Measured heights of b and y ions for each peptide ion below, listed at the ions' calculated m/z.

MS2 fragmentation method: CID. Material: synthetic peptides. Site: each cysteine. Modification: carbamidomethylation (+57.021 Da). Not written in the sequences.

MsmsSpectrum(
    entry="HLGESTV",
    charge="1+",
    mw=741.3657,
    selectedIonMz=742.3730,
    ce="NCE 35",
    mz_values=[251.15, 306.17, 308.17, 435.21, 437.21, 492.23, 524.25, 605.31, 625.29],
    intensity_values=[1.00, 0.03, 0.15, 0.04, 0.90, 0.15, 0.63, 0.47, 0.93],
    ann=["b2", "y3", "b3", "y4", "b4", "y5", "b5", "y6", "b6"]
)

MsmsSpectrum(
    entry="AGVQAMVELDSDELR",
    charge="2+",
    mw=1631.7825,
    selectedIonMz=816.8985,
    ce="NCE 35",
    mz_values=[288.20, 356.19, 417.25, 427.23, 532.27, 558.27, 619.30, 639.31, 657.34, 703.34, 734.33, 752.87, 786.38, 847.42, 899.47, 976.46, 1014.49, 1075.53, 1101.52, 1206.57, 1216.55, 1277.60, 1345.59, 1458.68],
    intensity_values=[0.04, 0.06, 0.05, 0.06, 0.09, 0.18, 0.26, 0.04, 0.20, 0.03, 0.49, 0.03, 0.13, 0.40, 0.16, 1.00, 0.12, 0.61, 0.03, 0.39, 0.03, 0.28, 0.03, 0.04],
    ann=["y2", "b4", "y3", "b5", "y4", "b6", "y5", "y11 2+", "b7", "y12 2+", "y6", "y13 2+", "b8", "y7", "b9", "y8", "b10", "y9", "b11", "y10", "b12", "y11", "b13", "b14"]
)

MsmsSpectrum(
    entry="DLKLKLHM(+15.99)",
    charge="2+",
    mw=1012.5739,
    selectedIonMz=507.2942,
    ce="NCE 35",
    mz_values=[166.05, 229.12, 303.11, 357.21, 393.24, 416.20, 424.77, 449.78, 470.30, 544.29, 598.39, 657.38, 711.48, 785.47, 848.54],
    intensity_values=[0.08, 0.03, 0.08, 0.04, 0.43, 0.13, 0.19, 1.00, 0.19, 0.20, 0.05, 0.49, 0.06, 0.11, 0.16],
    ann=["y1", "b2", "y2", "b3", "y6 2+", "y3", "b7 2+", "y7 2+", "b4", "y4", "b5", "y5", "b6", "y6", "b7"]
)

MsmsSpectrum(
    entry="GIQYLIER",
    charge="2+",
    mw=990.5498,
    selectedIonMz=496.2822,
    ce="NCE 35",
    mz_values=[171.11, 175.12, 299.17, 304.16, 411.23, 417.25, 462.23, 530.33, 575.32, 688.40, 693.39, 817.45, 821.45],
    intensity_values=[0.12, 0.05, 0.27, 0.32, 1.00, 0.43, 0.12, 0.23, 0.32, 0.24, 0.74, 0.10, 0.33],
    ann=["b2", "y1", "b3", "y2", "y6 2+", "y3", "b4", "y4", "b5", "b6", "y5", "b7", "y6"]
)

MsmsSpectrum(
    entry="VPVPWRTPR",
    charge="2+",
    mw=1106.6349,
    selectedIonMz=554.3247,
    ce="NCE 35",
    mz_values=[175.12, 197.13, 272.17, 296.20, 358.20, 368.22, 373.22, 393.25, 406.73, 456.26, 467.27, 504.79, 529.32, 715.40, 735.43, 812.45, 836.48, 911.52, 933.53, 1008.57],
    intensity_values=[0.08, 0.28, 0.10, 0.16, 0.02, 0.01, 0.10, 0.01, 1.00, 0.14, 0.03, 0.92, 0.04, 0.04, 0.10, 0.52, 0.08, 0.09, 0.07, 0.02],
    ann=["y1", "b2", "y2", "b3", "y5 2+", "b6 2+", "y3", "b4", "y6 2+", "y7 2+", "b8 2+", "y8 2+", "y4", "y5", "b6", "y6", "b7", "y7", "b8", "y8"]
)

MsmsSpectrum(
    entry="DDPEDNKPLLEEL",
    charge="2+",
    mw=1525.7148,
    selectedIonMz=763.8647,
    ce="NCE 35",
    mz_values=[261.14, 390.19, 421.26, 456.19, 457.16, 503.27, 535.79, 569.27, 572.18, 600.31, 616.36, 633.80, 648.84, 686.23, 698.32, 706.35, 713.41, 814.32, 841.50, 911.37, 955.55, 1024.46, 1070.57, 1137.54, 1199.62, 1266.58, 1296.67, 1395.63],
    intensity_values=[0.05, 0.07, 0.01, 0.04, 0.06, 0.06, 0.01, 0.05, 0.06, 0.01, 0.05, 0.33, 0.73, 0.19, 1.00, 0.21, 0.27, 0.12, 0.06, 0.02, 0.10, 0.15, 0.07, 0.32, 0.01, 0.36, 0.02, 0.01],
    ann=["y2", "y3", "y7 2+", "b8 2+", "b4", "y4", "y9 2+", "b10 2+", "b5", "y10 2+", "y5", "b11 2+", "y11 2+", "b6", "b12 2+", "y12 2+", "y6", "b7", "y7", "b8", "y8", "b9", "y9", "b10", "y10", "b11", "y11", "b12"]
)

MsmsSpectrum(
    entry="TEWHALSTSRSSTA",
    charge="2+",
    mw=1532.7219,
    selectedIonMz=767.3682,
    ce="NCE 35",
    mz_values=[417.18, 521.27, 554.24, 559.28, 585.29, 608.30, 625.27, 628.80, 652.32, 672.32, 709.35, 716.84, 722.84, 738.36, 796.38, 825.39, 909.46, 926.44, 980.50, 1013.47, 1117.56, 1169.57, 1256.60, 1303.64],
    intensity_values=[0.02, 0.06, 0.17, 0.22, 0.10, 0.15, 0.31, 0.09, 1.00, 0.15, 0.27, 0.01, 0.18, 0.34, 0.60, 0.10, 0.66, 0.03, 0.69, 0.02, 0.19, 0.03, 0.03, 0.03],
    ann=["b3", "y5", "b4", "y11 2+", "b10 2+", "y6", "b5", "b11 2+", "y12 2+", "b12 2+", "y7", "y13 2+", "b13 2+", "b6", "y8", "b7", "y9", "b8", "y10", "b9", "y11", "b10", "b11", "y12"]
)

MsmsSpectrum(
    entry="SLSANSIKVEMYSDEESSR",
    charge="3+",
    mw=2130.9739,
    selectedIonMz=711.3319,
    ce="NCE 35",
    mz_values=[201.12, 262.15, 288.16, 304.14, 349.18, 401.23, 405.17, 450.76, 473.24, 478.23, 486.70, 515.28, 552.22, 560.27, 580.80, 607.27, 616.74, 662.33, 666.27, 673.35, 722.30, 730.32, 763.36, 786.86, 801.45, 809.33, 827.89, 830.38, 887.40, 892.41, 900.51, 922.92, 935.92, 966.44, 972.39, 979.44, 1022.98, 1029.56, 1103.43, 1160.60, 1323.66],
    intensity_values=[0.01, 0.03, 0.03, 0.01, 0.09, 0.02, 0.02, 0.01, 0.03, 0.14, 0.09, 0.13, 0.07, 0.04, 0.14, 0.14, 0.10, 0.22, 0.11, 0.16, 0.27, 0.03, 0.11, 0.04, 0.04, 0.39, 0.12, 0.11, 0.23, 0.15, 0.06, 0.13, 0.13, 1.00, 0.26, 0.03, 0.02, 0.09, 0.09, 0.07, 0.02],
    ann=["b2", "y2", "b3", "y5 2+", "y3", "b8 2+", "y7 2+", "b9 2+", "b5", "y4", "y8 2+", "b10 2+", "y9 2+", "b6", "b11 2+", "y5", "y10 2+", "b12 2+", "y11 2+", "b7", "y6", "y12 2+", "b14 2+", "y13 2+", "b8", "y7", "b15 2+", "y14 2+", "y15 2+", "b16 2+", "b9", "y16 2+", "b17 2+", "y17 2+", "y8", "b18 2+", "y18 2+", "b10", "y9", "b11", "b12"]
)

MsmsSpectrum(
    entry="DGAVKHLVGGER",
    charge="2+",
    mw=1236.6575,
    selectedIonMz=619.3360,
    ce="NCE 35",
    mz_values=[175.12, 244.09, 304.16, 315.68, 343.16, 361.18, 384.21, 418.20, 439.25, 448.26, 471.26, 497.79, 517.27, 532.28, 533.31, 561.82, 608.32, 630.36, 721.40, 767.42, 820.47, 877.49, 895.51, 994.58, 1063.55],
    intensity_values=[0.02, 0.19, 0.03, 0.04, 0.09, 0.02, 0.08, 0.15, 0.03, 0.13, 0.02, 0.09, 0.21, 0.03, 0.06, 1.00, 0.03, 0.23, 0.10, 0.88, 0.09, 0.03, 0.21, 0.02, 0.07],
    ann=["y1", "b3", "y2", "y6 2+", "b4", "y3", "y7 2+", "y4", "b9 2+", "y8 2+", "b5", "y9 2+", "y5", "b11 2+", "y10 2+", "y11 2+", "b6", "y6", "b7", "y7", "b8", "b9", "y8", "y9", "b11"]
)

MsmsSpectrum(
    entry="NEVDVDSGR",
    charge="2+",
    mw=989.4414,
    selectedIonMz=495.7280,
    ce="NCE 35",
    mz_values=[175.12, 217.60, 232.14, 244.09, 319.17, 343.16, 374.19, 434.20, 438.71, 458.19, 533.27, 557.26, 648.29, 672.28, 747.36, 759.32],
    intensity_values=[0.03, 0.01, 0.03, 0.43, 0.06, 0.40, 0.05, 0.41, 0.06, 0.20, 0.24, 0.16, 0.74, 0.03, 1.00, 0.02],
    ann=["y1", "y4 2+", "y2", "b2", "y3", "b3", "y7 2+", "y4", "y8 2+", "b4", "y5", "b5", "y6", "b6", "y7", "b7"]
)

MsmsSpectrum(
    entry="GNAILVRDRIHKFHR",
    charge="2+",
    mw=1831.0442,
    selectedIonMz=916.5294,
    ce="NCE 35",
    mz_values=[498.29, 687.41, 724.45, 760.94, 829.47, 831.00, 837.48, 839.47, 888.02, 993.59, 995.57, 1108.66, 1657.94],
    intensity_values=[0.02, 0.04, 0.12, 0.10, 1.00, 0.10, 0.12, 0.59, 0.04, 0.37, 0.04, 0.06, 0.04],
    ann=["b9 2+", "b12 2+", "b7", "b13 2+", "b14 2+", "y13 2+", "y6", "b8", "y14 2+", "y7", "b9", "b10", "b14"]
)

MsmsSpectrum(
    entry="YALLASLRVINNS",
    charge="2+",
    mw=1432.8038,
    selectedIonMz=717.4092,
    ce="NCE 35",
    mz_values=[220.09, 235.11, 334.14, 348.19, 444.77, 447.22, 461.28, 487.27, 494.30, 532.31, 543.82, 546.29, 550.84, 600.36, 607.87, 619.34, 664.89, 702.39, 732.43, 815.47, 888.53, 902.51, 973.54, 987.60, 1086.63, 1100.68, 1199.71, 1214.73],
    intensity_values=[0.02, 0.06, 0.17, 0.10, 0.02, 0.11, 0.07, 0.06, 0.01, 0.14, 0.07, 0.11, 0.06, 0.19, 0.35, 0.07, 1.00, 0.26, 0.06, 0.10, 0.26, 0.35, 0.32, 0.31, 0.13, 0.72, 0.16, 0.16],
    ann=["y2", "b2", "y3", "b3", "b8 2+", "y4", "b4", "y9 2+", "b9 2+", "b5", "y10 2+", "y5", "b10 2+", "y11 2+", "b11 2+", "b6", "b12 2+", "y6", "b7", "y7", "b8", "y8", "y9", "b9", "y10", "b10", "y11", "b11"]
)

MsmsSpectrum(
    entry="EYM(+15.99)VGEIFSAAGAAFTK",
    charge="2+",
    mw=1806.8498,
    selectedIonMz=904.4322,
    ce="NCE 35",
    mz_values=[395.23, 440.15, 466.27, 485.75, 537.30, 539.22, 542.30, 594.32, 596.24, 606.82, 635.33, 665.36, 684.86, 725.28, 736.40, 758.38, 823.43, 838.37, 839.91, 970.50, 985.43, 1072.47, 1083.58, 1143.50, 1212.63, 1214.54, 1269.65, 1271.56, 1342.60, 1368.72, 1413.64, 1515.75, 1560.70, 1661.75],
    intensity_values=[0.17, 0.08, 0.19, 0.01, 0.10, 0.06, 0.01, 0.37, 0.08, 0.03, 0.03, 0.35, 0.03, 0.18, 0.26, 0.21, 0.50, 0.37, 0.17, 1.00, 0.18, 0.09, 0.47, 0.12, 0.17, 0.21, 0.40, 0.12, 0.12, 0.14, 0.15, 0.03, 0.06, 0.06],
    ann=["y3", "b3", "y4", "y10 2+", "y5", "b4", "y11 2+", "y6", "b5", "y12 2+", "y13 2+", "y7", "y14 2+", "b6", "y8", "y15 2+", "y9", "b7", "y16 2+", "y10", "b8", "b9", "y11", "b10", "y12", "b11", "y13", "b12", "b13", "y14", "b14", "y15", "b15", "b16"]
)

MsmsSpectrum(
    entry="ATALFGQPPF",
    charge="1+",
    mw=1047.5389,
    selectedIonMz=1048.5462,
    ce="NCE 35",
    mz_values=[357.21, 360.19, 488.25, 504.28, 545.27, 561.30, 689.36, 692.34, 786.41, 805.42, 876.46, 883.47],
    intensity_values=[0.01, 0.67, 0.03, 0.12, 0.02, 0.04, 1.00, 0.07, 0.14, 0.05, 0.02, 0.03],
    ann=["b4", "y3", "y4", "b5", "y5", "b6", "b7", "y6", "b8", "y7", "y8", "b9"]
)